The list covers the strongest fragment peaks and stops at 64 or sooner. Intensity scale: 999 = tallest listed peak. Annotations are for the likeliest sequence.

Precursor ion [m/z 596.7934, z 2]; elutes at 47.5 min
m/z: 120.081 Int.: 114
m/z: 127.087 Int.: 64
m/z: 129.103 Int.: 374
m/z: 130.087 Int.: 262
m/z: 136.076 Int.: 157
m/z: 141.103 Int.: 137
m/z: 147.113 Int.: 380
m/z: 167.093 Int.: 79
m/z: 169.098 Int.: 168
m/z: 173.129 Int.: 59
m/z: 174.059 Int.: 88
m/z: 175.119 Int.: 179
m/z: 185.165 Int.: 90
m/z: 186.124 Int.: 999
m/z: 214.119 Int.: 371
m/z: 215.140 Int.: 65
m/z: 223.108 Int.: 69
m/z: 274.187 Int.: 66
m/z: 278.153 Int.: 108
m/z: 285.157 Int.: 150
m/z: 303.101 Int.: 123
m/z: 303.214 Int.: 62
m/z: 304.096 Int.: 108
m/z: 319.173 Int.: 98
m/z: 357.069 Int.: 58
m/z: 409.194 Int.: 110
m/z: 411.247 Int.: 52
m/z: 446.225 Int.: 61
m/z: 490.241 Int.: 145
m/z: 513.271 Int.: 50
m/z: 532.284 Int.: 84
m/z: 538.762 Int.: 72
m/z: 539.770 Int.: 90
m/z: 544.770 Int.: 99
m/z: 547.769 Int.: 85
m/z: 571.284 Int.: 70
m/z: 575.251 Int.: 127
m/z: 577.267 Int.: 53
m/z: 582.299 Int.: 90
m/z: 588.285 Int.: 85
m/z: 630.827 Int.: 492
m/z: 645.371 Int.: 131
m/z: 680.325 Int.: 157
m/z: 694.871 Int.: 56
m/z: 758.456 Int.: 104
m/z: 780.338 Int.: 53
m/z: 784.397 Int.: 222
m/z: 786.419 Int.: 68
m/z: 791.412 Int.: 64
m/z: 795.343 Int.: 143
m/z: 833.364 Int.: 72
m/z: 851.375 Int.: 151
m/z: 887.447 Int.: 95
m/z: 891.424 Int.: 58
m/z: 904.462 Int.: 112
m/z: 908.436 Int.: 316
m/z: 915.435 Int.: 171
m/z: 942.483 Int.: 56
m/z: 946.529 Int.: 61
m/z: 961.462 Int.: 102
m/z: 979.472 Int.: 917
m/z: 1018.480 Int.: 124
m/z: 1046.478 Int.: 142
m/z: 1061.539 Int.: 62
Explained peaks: 129.103 -> y1-H2O; 130.087 -> y1-NH3; 147.113 -> y1; 186.124 -> a2; 214.119 -> b2; 278.153 -> y2; 285.157 -> b3; 409.194 -> y3; 490.241 -> y8++; 513.271 -> b5; 539.770 -> y9++; 588.285 -> parent-NH3++; 680.325 -> y5; 784.397 -> b7; 795.343 -> y6; 887.447 -> a8; 908.436 -> y7; 915.435 -> b8; 961.462 -> y8-H2O; 979.472 -> y8; 1018.480 -> a9; 1046.478 -> b9
Leading candidate: NVALDRDMMK
Est. probability: 99%
Runners-up: n/a
Theoretical neutral mass: 1191.5740 Da | Matched intensity: 57% | Protein's organism: Homo sapiens | Precursor neutral mass: 1191.572 Da | Order not fixed by the main ion series: R6-D7

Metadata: Biological source: Homo sapiens. Sample conditions: run type: fraction series; strain: HEK293; material: cells; dose: 250 µg peptide; fraction: 04. Protease: trypsin. Peptides were fragmented with HCD.